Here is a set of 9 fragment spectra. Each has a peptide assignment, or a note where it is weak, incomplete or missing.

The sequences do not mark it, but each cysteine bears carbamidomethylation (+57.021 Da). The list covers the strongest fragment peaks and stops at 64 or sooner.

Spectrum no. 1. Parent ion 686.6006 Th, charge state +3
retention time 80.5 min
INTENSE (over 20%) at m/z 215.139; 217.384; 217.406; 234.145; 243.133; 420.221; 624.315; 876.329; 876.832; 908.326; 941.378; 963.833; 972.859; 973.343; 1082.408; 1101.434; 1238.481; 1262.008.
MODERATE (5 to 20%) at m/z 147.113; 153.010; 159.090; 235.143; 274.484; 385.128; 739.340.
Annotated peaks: 147.113 = y1 +K, 234.145 = y2 +S, 420.221 = y3 +W, 624.315 = y5 +GF, 739.340 = y6 +D, 1101.434 = y9 +CSD, 1238.481 = y10 +H, 908.326 = y15++, 972.859 = y16++ +E, 243.133 = b2 +IE, 876.329 = y15-CH4SO++, 963.833 = y16-H2O++, 215.139 = a2, 385.128 = internal-HCS, 159.090 = immonium W, 876.832 = y15-CH4SO++ M+1
Peptide matches:
  IEGDEEM(ox)HCSDDGFWSK (very high)
Matched intensity: 70%
Residues the ladder does not order: G3-M7, C9-D11, G13-F14

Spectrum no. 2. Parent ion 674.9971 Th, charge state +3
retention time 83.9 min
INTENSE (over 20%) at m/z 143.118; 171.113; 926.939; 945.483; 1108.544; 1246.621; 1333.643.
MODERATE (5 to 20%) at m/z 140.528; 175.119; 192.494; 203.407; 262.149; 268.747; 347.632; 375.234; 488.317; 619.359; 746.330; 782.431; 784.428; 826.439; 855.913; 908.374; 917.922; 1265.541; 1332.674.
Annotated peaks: 175.119 = y1 +R, 262.149 = y2 +S, 375.234 = y3 +L, 488.317 = y4 +I, 619.359 = y5 +M, 782.431 = y6 +Y, 945.483 = y7 +Y, 1108.544 = y8 +Y, 926.939 = y16++, 171.113 = b2 +AV, 917.922 = y16-H2O++, 143.118 = a2
Peptide matches:
  AVGSGATFSHYYYMILSR (very high)
Matched intensity: 66%
Residues the ladder does not order: A1-V2, G3-H10

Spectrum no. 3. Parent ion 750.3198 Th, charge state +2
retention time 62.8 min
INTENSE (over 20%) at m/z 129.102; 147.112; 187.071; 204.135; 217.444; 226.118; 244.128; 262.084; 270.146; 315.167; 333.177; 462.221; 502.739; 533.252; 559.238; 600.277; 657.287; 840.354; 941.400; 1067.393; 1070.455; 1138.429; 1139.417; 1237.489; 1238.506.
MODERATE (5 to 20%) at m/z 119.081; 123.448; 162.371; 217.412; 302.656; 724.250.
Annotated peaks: 147.112 = y1 +K, 204.135 = y2 +G, 333.177 = y3 +E, 462.221 = y4 +E, 533.252 = y5 +A, 840.354 = y7 +CF, 941.400 = y8 +T, 1070.455 = y9 +E, 657.287 = y11++ +DK, 187.071 = b2 +AD, 559.238 = b5 +DKE, 129.102 = y1-H2O, 315.167 = y3-H2O, 244.128 = internal-DK, 262.084 = internal-TC
Peptide matches:
  ADDKETCFAEEGK (very high)
Matched intensity: 65%
Residues the ladder does not order: A1-D2, D3-K4, C7-F8

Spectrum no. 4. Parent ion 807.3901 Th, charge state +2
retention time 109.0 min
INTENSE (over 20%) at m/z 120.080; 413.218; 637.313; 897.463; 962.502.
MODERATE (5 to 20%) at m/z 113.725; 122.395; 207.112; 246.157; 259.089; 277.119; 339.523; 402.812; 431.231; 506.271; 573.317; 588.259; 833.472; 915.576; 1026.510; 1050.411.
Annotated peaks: 246.157 = y2 +AR, 506.271 = y4 +LM(ox), 637.313 = y5 +M, 897.463 = y7 +FI, 1026.510 = y8 +E, 588.259 = b5, 573.317 = y5-CH4SO, 962.502 = y8-CH4SO, 207.112 = b2-H2O, 259.089 = internal-EE, 277.119 = internal-FE, 120.080 = immonium F
Peptide matches:
  (pyro)-QLSFEEFIMLM(ox)AR (high)
  (pyro)-QLSFEEFIM(ox)LMAR (very low)
The site of the modification is ambiguous.
Matched intensity: 69%
Residues the ladder does not order: Q1-E5, F7-I8, L10-M11, A12-R13

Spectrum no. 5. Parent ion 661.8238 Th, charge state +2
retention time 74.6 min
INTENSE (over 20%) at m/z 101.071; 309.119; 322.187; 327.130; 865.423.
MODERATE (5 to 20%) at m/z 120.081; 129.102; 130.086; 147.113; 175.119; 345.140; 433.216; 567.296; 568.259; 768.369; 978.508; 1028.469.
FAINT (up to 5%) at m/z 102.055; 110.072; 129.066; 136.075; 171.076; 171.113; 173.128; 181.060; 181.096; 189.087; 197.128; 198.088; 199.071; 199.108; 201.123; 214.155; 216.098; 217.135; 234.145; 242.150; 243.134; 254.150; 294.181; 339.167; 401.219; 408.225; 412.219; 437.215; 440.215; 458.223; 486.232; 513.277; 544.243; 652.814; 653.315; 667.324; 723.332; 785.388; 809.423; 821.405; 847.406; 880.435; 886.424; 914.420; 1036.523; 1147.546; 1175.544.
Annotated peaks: 175.119 = y1 +R, 322.187 = y2 +F, 437.215 = y3 +D, 568.259 = y4 +M, 667.324 = y5 +V, 768.369 = y6 +T, 865.423 = y7 +P, 433.216 = y7++, 978.508 = y8 +L, 345.140 = b3 +ESQ, 458.223 = b4 +L, 847.406 = y7-H2O, 199.071 = b2-H2O, 327.130 = b3-H2O, 440.215 = b4-H2O, 102.055 = a1, 189.087 = a2, 652.814 = parent-H2O++, 653.315 = parent-NH3++, 171.113 = internal-PT-CO, 173.128 = internal-TV-CO, 181.096 = internal-PT-H2O, 198.088 = internal-SQ-H2O, 199.108 = internal-PT, 201.123 = internal-TV, 214.155 = internal-QL-CO, 216.098 = internal-SQ, 242.150 = internal-QL, 544.243 = internal-PTVMD, 101.071 = immonium Q, 120.081 = immonium F
Peptide matches:
  ESQLPTVMDFR (very high)
Matched intensity: 71%
Residues the ladder does not order: E1-Q3

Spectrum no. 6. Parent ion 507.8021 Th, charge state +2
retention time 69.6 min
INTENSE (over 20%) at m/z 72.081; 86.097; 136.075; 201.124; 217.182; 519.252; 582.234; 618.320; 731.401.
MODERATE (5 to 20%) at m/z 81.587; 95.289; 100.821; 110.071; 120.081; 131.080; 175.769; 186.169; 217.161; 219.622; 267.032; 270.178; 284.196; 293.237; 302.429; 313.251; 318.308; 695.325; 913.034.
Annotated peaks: nothing assigned
Peptide matches: no reliable match

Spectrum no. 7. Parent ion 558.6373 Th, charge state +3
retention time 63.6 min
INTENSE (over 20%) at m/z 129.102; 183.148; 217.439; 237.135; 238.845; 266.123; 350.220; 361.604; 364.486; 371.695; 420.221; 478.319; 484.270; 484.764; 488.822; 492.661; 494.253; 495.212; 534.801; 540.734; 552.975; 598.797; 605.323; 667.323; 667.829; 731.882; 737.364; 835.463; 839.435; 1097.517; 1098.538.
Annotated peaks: nothing assigned
Peptide matches: no reliable match

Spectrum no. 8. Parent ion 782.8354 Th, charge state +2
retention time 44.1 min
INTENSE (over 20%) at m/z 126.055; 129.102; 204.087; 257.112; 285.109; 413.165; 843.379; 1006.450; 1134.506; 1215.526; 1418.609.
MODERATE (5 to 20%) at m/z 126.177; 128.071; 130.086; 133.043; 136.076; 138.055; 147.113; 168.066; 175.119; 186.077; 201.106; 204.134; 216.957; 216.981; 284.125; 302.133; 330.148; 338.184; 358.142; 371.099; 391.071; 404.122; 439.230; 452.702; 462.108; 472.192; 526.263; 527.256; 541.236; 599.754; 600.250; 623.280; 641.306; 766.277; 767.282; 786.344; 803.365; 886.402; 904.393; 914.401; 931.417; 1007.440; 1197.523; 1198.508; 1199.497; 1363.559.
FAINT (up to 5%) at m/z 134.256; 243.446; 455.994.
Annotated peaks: nothing assigned
Peptide matches: not identified

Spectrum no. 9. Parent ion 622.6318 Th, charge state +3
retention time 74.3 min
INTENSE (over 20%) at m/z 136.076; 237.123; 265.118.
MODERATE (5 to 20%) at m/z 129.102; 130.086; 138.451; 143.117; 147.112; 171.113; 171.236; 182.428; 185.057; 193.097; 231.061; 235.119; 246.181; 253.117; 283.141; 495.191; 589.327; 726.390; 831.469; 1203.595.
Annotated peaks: nothing assigned
Peptide matches: none found

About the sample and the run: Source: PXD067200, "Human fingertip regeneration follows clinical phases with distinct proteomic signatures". Sample species: Homo sapiens. The protease here was trypsin. Mass spectrometer used: Q Exactive HF.